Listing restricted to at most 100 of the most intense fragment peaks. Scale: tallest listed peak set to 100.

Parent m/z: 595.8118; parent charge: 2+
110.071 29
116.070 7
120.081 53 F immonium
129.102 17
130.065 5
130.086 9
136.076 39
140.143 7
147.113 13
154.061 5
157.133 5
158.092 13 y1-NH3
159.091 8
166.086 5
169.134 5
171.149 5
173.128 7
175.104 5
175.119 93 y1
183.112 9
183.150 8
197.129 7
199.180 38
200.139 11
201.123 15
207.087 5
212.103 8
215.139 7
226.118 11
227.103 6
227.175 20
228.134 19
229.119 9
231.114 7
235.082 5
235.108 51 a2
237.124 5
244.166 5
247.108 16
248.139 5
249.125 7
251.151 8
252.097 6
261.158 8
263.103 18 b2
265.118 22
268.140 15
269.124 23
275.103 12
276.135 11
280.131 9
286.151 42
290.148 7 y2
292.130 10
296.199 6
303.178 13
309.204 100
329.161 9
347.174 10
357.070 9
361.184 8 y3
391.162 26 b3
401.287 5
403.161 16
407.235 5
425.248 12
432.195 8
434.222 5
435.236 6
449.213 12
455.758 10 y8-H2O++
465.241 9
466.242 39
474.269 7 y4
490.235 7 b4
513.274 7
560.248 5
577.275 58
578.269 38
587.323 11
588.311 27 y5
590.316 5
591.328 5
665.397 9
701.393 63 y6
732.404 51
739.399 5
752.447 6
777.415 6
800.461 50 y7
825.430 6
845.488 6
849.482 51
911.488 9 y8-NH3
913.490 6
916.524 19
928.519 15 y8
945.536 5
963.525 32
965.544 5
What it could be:
#1 DFQVLNLADR | 99%
Mods: none | Theoretical neutral mass: 1189.6091 Da | Precursor mass error: -0.1 ppm | Explained intensity: 28% | Cleavages seen: 8 of 9 | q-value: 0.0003 | Order taken from the database: D1-F2

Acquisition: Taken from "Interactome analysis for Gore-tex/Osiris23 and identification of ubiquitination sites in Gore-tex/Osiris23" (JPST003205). Source organism: Drosophila melanogaster. The study asks how the ER protein Gore-tex/Osiris23 (Gox) drives nanopore formation in Drosophila olfactory hair cuticle through ER-phagy and endocytosis. Affinity purification mass spectrometry of tagged Gox expressed in S2 cells was used to find interacting proteins, and a PTM analysis mapped Gox ubiquitination sites. Sample details: strain: Schneider 2 (S2) cells; material: cultured cells; medium: Sf-900II serum-free medium. enzyme=trypsin.